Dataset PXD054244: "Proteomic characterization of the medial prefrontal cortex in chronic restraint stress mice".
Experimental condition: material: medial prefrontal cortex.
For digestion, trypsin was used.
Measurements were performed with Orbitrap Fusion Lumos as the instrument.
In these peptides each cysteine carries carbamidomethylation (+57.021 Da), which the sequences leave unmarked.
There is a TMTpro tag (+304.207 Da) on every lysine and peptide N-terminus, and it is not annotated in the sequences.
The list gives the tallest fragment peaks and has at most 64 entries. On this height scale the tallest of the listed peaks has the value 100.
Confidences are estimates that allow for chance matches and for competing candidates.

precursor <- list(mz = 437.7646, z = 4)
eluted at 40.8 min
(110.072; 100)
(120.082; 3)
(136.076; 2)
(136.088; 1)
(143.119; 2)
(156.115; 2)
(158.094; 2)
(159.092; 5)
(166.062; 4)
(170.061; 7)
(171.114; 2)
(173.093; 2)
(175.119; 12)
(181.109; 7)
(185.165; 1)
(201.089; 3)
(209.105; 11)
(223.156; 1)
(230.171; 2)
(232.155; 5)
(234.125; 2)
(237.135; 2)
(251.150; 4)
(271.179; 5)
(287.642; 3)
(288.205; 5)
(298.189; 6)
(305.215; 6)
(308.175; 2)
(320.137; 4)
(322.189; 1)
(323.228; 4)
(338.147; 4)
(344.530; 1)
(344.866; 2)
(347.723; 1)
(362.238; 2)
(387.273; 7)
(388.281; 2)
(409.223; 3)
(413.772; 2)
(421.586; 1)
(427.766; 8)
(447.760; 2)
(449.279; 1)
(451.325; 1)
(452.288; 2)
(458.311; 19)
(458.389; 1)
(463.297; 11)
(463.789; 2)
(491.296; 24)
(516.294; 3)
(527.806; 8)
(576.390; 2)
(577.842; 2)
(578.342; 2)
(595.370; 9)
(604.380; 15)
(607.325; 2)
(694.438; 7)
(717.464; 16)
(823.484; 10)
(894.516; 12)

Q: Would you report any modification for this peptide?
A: No, none to report.

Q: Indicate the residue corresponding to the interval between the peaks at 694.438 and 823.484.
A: Here the gap is 129.046, a match for glutamate (E) with its residue mass of 129.043.

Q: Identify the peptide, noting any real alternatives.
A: WLLHAEVHAVLR
P(correct): 99%
Alternative assignments: nothing close

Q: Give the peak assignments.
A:
m/z 110.072: Imm-H
m/z 143.119: internal-AV-CO
m/z 158.094: y1-NH3
m/z 159.092: Imm-W
m/z 171.114: internal-AV
m/z 173.093: internal-AE-CO
m/z 175.119: y1
m/z 181.109: internal-HA-CO
m/z 201.089: internal-AE
m/z 209.105: internal-HA
m/z 223.156: internal-LH-CO
m/z 237.135: internal-VH
m/z 251.150: internal-LH
m/z 271.179: y2-NH3
m/z 288.205: y2
m/z 298.189: y5++
m/z 305.215: tag ion
m/z 308.175: internal-VHA
m/z 320.137: internal-HAE-H2O
m/z 322.189: internal-LHA
m/z 338.147: internal-HAE
m/z 344.530: y9+++
m/z 347.723: y6++
m/z 387.273: y3
m/z 427.766: b4++
m/z 447.760: y8++
m/z 458.311: y4
m/z 463.297: a1
m/z 491.296: b1
m/z 516.294: y9++
m/z 527.806: b6++
m/z 576.390: a2
m/z 578.342: y5-NH3
m/z 595.370: y5
m/z 604.380: b2
m/z 694.438: y6
m/z 717.464: b3
m/z 823.484: y7
m/z 894.516: y8

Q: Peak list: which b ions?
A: b1, b2, b3, b4 and b6.

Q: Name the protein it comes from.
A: Protein rogdi homolog (Rogdi, Q3TDK6), residues 21 to 32.

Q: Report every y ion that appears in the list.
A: y1, y2, y3, y4, y5, y6, y7, y8 and y9.

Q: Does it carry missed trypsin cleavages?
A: The peptide contains none.